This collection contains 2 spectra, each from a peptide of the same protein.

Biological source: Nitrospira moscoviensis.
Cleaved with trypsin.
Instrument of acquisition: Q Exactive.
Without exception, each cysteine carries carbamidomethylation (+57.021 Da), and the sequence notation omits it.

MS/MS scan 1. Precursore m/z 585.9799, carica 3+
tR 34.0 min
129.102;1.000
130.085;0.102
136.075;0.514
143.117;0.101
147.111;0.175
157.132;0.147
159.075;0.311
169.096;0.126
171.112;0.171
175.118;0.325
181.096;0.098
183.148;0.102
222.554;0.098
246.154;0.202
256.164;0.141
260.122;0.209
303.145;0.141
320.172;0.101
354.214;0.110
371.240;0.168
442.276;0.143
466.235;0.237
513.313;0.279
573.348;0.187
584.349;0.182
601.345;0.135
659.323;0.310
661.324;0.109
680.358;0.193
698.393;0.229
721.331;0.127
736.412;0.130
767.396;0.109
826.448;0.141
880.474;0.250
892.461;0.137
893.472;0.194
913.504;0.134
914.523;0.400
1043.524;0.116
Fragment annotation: y1 175.118, y3-NH3 354.214, y3 371.240, y4 442.276, y5 513.313, y6 584.349, b6 659.323, y7 698.393, y8 826.448
What it could be:
1. HHVVADLASQNAAAPVR | 0.99

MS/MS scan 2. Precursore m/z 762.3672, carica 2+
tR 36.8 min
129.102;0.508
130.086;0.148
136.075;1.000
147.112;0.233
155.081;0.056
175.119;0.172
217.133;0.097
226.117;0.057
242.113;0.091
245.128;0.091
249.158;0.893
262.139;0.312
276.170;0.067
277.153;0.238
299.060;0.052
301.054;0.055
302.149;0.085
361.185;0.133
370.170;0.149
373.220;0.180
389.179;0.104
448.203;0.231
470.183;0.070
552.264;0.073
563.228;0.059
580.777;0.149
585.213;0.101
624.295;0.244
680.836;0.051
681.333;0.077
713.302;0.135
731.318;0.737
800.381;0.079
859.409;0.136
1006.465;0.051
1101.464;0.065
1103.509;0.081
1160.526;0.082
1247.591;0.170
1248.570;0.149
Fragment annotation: y1-H2O 129.102, y1-NH3 130.086, imm. Y 136.075, y1 147.112, int(GP) 155.081, int(PF-CO) 217.133, int(SGP) 242.113, int(PF) 245.128, a2 249.158, y2 262.139, int(FK) 276.170, b2 277.153, int(GPF) 302.149, int(PFK) 373.220, int(SGPF) 389.179, y4 448.203, int(PADGE) 470.183, y10(2+) 552.264, y5 563.228, y11(2+) 580.777, int(PADGED) 585.213, y12(2+) 624.295, y13(2+) 680.836, y13(2+) isotope 681.333, y7-H2O 713.302, y7 731.318, y8 859.409, y9 1006.465, y12 1247.591
What it could be:
1. YLSGPFKPADGEDK | 0.99

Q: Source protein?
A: DUF5666 domain-containing protein (NITMOv2_4586, A0A0K2GJD1).

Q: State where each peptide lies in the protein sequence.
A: YLSGPFKPADGEDK (123-136), HHVVADLASQNAAAPVR (248-264).

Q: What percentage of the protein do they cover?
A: Residues covered: 31; residues in the protein: 327; coverage: 9%.